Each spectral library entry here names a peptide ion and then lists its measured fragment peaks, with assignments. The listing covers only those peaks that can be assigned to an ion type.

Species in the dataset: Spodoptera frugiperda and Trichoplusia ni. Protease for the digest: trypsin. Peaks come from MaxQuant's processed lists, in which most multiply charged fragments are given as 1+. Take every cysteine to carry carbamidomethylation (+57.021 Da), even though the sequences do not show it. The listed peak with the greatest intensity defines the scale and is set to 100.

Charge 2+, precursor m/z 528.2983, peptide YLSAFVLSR
120.081 [3] (immonium F), 136.076 [32] (immonium Y), 173.129 [5] (LS-CO internal)
175.119 [5] (y1), 201.124 [4] (LS internal), 249.160 [38] (a2)
277.156 [8] (b2), 306.147 [1] (SAF internal), 346.176 [1] (b3-H2O)
364.185 [1] (b3), 375.236 [4] (y3), 405.215 [1] (SAFV internal)
474.304 [10] (y4), 621.374 [15] (y5), 692.414 [12] (y6)
761.438 [2] (y7-H2O), 779.443 [100] (y7), 892.525 [12] (y8)
Conf.: 99%